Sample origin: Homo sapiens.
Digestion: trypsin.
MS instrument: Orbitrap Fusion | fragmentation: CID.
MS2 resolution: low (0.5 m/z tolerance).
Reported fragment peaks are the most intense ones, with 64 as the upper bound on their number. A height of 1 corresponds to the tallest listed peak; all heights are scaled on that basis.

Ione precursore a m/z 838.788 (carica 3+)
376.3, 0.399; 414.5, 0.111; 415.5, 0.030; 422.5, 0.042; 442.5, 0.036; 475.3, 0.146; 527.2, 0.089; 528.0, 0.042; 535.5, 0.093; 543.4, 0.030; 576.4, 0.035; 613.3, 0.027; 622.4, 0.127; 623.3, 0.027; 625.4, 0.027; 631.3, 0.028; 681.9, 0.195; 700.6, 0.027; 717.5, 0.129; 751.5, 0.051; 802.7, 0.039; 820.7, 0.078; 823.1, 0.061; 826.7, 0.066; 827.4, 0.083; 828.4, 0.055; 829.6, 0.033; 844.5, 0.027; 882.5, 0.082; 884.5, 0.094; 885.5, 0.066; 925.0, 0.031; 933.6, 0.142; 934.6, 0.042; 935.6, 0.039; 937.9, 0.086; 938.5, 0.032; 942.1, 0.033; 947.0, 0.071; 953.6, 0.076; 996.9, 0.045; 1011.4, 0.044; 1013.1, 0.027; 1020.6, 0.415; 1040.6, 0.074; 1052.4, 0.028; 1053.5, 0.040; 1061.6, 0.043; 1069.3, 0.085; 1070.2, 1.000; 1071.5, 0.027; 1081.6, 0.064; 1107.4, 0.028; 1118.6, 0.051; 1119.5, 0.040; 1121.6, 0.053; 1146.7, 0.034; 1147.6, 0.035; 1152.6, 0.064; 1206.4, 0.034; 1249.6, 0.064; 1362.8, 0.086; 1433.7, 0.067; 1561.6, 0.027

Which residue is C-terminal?
Lysine, symbol K.

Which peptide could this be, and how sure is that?
1. [+229.1629]-AIQDYLSTQLAQDSEFVK[+229.1629]: 99%

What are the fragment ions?
376.3 → y1
475.3 → y2
622.4 → y3
623.3 → y3+i
681.9 → b10^2
717.5 → b11^2
751.5 → y4
882.5 → b14^2
933.6 → b6
934.6 → b6+i
937.9 → b15-H2O^2
947.0 → b15^2
953.6 → y6
1020.6 → b7 or b16^2
1070.2 → b17^2
1081.6 → y7
1121.6 → b8
1152.6 → y8
1249.6 → b9
1362.8 → b10
1433.7 → b11

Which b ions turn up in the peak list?
b6, b8, b9, b10, b11, b14, b15 and b17.